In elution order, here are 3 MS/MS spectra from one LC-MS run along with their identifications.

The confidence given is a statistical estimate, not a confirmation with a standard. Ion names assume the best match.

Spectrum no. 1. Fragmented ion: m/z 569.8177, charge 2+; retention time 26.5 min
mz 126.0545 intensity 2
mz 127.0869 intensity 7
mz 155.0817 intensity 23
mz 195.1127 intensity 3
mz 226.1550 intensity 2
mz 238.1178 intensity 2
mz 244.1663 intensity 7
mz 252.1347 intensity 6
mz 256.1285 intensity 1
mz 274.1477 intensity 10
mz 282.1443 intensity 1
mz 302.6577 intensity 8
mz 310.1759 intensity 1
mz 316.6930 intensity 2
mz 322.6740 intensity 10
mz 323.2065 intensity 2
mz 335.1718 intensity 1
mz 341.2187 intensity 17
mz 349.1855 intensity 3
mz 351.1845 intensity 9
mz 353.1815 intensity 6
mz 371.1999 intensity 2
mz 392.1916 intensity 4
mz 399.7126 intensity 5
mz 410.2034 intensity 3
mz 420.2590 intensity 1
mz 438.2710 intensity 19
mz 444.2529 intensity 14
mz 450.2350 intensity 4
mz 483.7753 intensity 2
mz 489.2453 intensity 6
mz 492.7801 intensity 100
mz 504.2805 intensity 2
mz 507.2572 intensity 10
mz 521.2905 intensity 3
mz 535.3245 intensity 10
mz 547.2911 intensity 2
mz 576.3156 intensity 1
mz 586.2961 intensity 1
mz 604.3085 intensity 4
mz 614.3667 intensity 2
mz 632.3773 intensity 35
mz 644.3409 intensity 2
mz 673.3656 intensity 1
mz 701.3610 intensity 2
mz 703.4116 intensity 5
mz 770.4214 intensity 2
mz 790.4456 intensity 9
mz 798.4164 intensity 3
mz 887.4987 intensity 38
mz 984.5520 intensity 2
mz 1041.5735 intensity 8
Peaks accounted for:
- y2+, 244.1663
- y3+, 341.2187
- y4+, 438.2710
- y5+, 535.3245
- y6+, 632.3773
- y6++, 316.6930
- y7+, 703.4116
- y8+, 790.4456
- y9+, 887.4987
- y9++, 444.2529
- y10+, 984.5520
- y10++, 492.7801
- y11+, 1041.5735
- y11++, 521.2905
- b2+, 155.0817
- b3+, 252.1347
- b4+, 349.1855
- b6+, 507.2572
- b7+, 604.3085
- b8+, 701.3610
- b9+, 798.4164
- y2-H2O+, 226.1550
- y3-H2O+, 323.2065
- y4-H2O+, 420.2590
- y10-H2O++, 483.7753
- b6-H2O+, 489.2453
- b7-H2O+, 586.2961
- a2+, 127.0869
- a7+, 576.3156
- a8+, 673.3656
- a9+, 770.4214
- PP internal, 195.1127
- PSA-H2O internal, 238.1178
- PSA internal, 256.1285
- PPS internal, 282.1443
- PPSA internal, 353.1815
- PPSAP internal, 450.2350
- PPSAPP internal, 547.2911
Candidates, best first: {"PGPPSAPPPPPK": "very strong, 99%"}
Modified residues: none
Precursor mass error: +2.3 ppm
Explained intensity: 86%
Bond coverage: 10 of 11
Protein's organism: Homo sapiens
Observed mass: 1137.621 Da

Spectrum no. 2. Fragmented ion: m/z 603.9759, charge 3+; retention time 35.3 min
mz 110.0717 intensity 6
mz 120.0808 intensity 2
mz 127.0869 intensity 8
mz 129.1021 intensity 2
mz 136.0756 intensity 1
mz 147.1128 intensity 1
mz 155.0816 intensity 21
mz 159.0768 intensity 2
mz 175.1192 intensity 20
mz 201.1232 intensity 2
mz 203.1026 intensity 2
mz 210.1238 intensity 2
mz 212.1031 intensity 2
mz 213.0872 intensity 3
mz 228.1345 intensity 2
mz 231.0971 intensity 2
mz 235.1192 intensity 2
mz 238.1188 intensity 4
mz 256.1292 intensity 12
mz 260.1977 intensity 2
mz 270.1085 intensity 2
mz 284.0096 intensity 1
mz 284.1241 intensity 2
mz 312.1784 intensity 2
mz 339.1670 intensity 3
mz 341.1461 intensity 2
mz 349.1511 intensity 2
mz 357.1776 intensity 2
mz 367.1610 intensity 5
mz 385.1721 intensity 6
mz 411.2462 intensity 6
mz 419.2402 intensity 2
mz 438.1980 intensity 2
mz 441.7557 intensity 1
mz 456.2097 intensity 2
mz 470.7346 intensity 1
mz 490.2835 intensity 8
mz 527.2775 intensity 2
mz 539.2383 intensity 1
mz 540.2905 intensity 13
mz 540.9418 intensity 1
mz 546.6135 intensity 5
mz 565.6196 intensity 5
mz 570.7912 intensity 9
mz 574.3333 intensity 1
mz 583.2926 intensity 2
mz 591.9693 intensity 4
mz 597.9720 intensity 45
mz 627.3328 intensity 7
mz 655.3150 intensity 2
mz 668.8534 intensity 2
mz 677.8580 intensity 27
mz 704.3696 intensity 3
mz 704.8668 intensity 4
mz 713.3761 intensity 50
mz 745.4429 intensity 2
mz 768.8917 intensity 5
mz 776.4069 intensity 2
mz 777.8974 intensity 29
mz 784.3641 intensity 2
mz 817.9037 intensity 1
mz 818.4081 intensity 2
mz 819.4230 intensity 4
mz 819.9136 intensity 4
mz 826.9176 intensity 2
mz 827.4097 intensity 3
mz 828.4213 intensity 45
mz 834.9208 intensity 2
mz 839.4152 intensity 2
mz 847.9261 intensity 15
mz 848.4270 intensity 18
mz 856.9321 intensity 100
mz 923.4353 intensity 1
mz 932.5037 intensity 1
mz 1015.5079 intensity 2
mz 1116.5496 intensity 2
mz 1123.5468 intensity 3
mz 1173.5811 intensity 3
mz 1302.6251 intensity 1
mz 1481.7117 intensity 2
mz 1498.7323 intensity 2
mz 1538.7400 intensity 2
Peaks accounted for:
- y1+, 175.1192
- y2+, 312.1784
- y3+, 411.2462
- y4+, 540.2905
- y5+, 655.3150
- y6+, 784.3641
- y7++, 470.7346
- y8++, 527.2775
- y9++, 570.7912
- y10++, 627.3328
- y11++, 677.8580
- y12++, 713.3761
- y13++, 777.8974
- y14++, 828.4213
- y15++, 856.9321
- b2+, 155.0816
- b3+, 256.1292
- b4+, 385.1721
- b5+, 456.2097
- b14+, 1498.7323
- b15++, 818.4081
- y7-NH3+, 923.4353
- y9-NH3+, 1123.5468
- y11-H2O++, 668.8534
- y12-H2O++, 704.3696
- y12-NH3++, 704.8668
- y13-H2O++, 768.8917
- y14-H2O++, 819.4230
- y14-NH3++, 819.9136
- y15-H2O++, 847.9261
- y15-NH3++, 848.4270
- b3-H2O+, 238.1188
- b4-H2O+, 367.1610
- b5-H2O+, 438.1980
- b14-NH3+, 1481.7117
- a2+, 127.0869
- a3+, 228.1345
- a4+, 357.1776
- precursor-H2O+++, 597.9720
- GT internal, 159.0768
- IS internal, 201.1232
- TE-CO internal, 203.1026
- TE-H2O internal, 213.0872
- TE internal, 231.0971
- immonium H, 110.0717
Candidates, best first: {"PGTEATISIREDEVHR": "very strong, 99%"}
Modified residues: none
Precursor mass error: +2.3 ppm
Explained intensity: 86%
Bond coverage: 15 of 15
Protein's organism: Homo sapiens
Observed mass: 1808.906 Da

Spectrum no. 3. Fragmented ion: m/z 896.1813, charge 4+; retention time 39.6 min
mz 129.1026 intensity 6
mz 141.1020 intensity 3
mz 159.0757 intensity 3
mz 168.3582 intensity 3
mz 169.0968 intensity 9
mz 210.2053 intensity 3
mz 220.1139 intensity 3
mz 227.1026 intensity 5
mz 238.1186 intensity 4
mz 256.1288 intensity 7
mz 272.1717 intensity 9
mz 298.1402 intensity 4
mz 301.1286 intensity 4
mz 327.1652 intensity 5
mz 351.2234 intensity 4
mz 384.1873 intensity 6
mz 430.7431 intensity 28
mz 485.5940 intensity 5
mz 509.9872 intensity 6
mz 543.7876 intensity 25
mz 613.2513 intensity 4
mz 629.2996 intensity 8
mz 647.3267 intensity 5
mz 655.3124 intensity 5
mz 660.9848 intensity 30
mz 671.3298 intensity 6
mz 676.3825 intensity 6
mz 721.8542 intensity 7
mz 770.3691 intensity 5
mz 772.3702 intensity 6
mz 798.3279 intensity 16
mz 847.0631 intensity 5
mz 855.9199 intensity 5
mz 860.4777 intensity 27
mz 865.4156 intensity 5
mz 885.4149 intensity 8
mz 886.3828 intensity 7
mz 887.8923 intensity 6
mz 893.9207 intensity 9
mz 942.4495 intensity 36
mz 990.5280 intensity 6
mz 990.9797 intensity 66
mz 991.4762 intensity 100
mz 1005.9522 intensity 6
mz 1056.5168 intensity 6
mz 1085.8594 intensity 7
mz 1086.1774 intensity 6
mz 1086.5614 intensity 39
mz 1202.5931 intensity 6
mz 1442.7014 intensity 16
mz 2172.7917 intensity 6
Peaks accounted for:
- y2+, 272.1717
- y6+, 676.3825
- y8+, 860.4777
- y8++, 430.7431
- y10+, 1086.5614
- y10++, 543.7876
- y18++, 893.9207
- y19++, 942.4495
- y20++, 990.9797
- y20+++, 660.9848
- y32+++, 1056.5168
- b2+, 159.0757
- b3+, 256.1288
- b4+, 327.1652
- b8+, 629.2996
- b15++, 671.3298
- y15-H2O++, 772.3702
- y18-NH3++, 885.4149
- b3-H2O+, 238.1186
- PA-CO internal, 141.1020
- PA internal, 169.0968
- PE internal, 227.1026
- PEA internal, 298.1402
- PASGA internal, 384.1873
- y20++ 13C, 991.4762
Candidates, best first: {"ASPASGASSIKPEASQMPPPAGGTSDDPEPSGPHLPR as its M+1 isotope": "strong, 90%"}
Modified residues: none
Explained intensity: 74%
Bond coverage: 13 of 36
Protein's organism: Homo sapiens
Observed mass: 3580.696 Da (M+1 peak)

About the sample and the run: The biological material was derived from Homo sapiens. Cleavage enzyme: trypsin. Spectra were acquired by HCD fragmentation.